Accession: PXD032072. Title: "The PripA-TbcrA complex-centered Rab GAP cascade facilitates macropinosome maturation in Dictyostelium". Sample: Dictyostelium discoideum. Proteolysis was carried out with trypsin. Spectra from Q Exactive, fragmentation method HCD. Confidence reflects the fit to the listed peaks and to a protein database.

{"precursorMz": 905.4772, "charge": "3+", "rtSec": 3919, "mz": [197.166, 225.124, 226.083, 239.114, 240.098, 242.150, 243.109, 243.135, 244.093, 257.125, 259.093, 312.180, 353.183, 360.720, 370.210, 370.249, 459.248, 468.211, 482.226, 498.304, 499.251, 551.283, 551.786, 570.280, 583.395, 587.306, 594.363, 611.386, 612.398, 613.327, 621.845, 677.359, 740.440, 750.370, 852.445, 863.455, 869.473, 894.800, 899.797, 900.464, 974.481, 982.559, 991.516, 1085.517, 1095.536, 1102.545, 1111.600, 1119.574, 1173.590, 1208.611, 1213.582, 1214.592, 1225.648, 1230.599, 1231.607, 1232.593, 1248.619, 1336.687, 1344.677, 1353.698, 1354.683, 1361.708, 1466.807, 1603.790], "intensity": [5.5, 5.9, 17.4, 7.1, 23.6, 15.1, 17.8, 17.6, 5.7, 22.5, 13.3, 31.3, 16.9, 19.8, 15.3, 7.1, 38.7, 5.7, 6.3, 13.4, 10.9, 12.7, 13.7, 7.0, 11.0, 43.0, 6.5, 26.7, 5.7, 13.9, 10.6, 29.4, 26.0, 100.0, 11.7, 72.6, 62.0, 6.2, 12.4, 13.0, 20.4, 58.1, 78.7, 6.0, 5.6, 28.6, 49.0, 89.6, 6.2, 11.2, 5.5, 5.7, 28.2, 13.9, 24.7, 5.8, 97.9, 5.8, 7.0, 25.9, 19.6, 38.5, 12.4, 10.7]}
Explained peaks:
y2	312.180
y3	459.248
y4	587.306
y5	750.370
y6	863.455
y7	991.516
y8	1119.574
y9	1248.619
y10	1361.708
y12	1603.790
b3	370.249
b4	498.304
b5	611.386
b6	740.440
b7	869.473
b8	982.559
b9	1111.600
b10	1225.648
b10^2	613.327
b11	1353.698
b11^2	677.359
b12	1466.807
y4-NH3	570.280
y7-NH3	974.481
y8-NH3	1102.545
y8-NH3^2	551.786
y9-H2O	1230.599
y9-NH3	1231.607
y10-NH3	1344.677
b5-NH3	594.363
b7-NH3	852.445
b10-NH3	1208.611
b11-NH3	1336.687
a5	583.395
parent-NH3^3	899.797
internal IE-H2O	225.124
internal EN-H2O	226.083
internal IQ	242.150
internal NQ	243.109
internal IE	243.135
internal EN	244.093
internal QQ	257.125
internal EE	259.093
internal IQQ	370.210
internal QQIE	499.251
Rank 1: KIQQIEELENQLEQQLYQFHR
Est. probability: 99%
PTMs: none
Calculated monoisotopic mass: 2713.3824 Da
Error: +10.1 ppm
Backbone bonds with an ion: 17 of 20
Measured neutral mass: 2713.410 Da